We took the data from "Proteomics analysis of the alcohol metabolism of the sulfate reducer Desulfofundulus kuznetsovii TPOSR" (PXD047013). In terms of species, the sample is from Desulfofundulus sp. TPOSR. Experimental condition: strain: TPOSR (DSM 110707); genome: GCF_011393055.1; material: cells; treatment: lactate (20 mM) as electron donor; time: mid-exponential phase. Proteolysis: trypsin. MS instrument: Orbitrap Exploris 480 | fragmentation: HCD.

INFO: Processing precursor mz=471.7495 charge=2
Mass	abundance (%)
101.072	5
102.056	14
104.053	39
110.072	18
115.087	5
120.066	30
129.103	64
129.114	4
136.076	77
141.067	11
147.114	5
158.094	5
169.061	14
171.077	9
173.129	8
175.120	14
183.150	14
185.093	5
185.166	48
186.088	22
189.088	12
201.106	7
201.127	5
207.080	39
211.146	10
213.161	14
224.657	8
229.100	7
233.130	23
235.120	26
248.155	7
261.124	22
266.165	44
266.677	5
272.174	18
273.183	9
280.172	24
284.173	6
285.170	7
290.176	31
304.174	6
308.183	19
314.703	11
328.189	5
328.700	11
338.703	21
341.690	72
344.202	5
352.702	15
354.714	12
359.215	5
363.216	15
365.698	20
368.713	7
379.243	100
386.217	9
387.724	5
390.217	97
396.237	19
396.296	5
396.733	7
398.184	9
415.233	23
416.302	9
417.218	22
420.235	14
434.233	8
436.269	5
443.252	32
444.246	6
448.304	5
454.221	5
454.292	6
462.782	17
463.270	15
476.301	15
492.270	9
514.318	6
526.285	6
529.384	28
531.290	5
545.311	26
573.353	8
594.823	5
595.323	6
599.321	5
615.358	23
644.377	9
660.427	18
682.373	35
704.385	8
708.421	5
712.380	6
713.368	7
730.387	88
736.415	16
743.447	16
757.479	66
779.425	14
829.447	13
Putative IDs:
1) YPHKPIMG: firm, 98%
Mods: none
Molecular formula: C44H67N11O10S
Theoretical neutral mass: 941.4793 Da
Precursor mass error: +5.4 ppm
Share of listed intensity explained: 31%
Source protein: Acetyltransferase (SAMN02745219_01243, A0A1M6ELP2)
Neutral mass: 941.484 Da
Cleavage: one end was not made by the enzyme
Matched peaks: 390.217: y7^2+, 136.076: imm Y, 341.690: y6^2+, 104.053: imm M, 207.080: y2, 682.373: y6, 545.311: y5, 233.130: a2, 417.218: y4, 261.124: b2, 110.072: imm H, 736.415: b6, 363.216: int. PHK, 476.301: int. HKPI, 779.425: y7, 398.184: b3, 573.353: int. PHKPI, 434.233: b7^2+, 368.713: b6^2+, 526.285: b4, 708.421: a6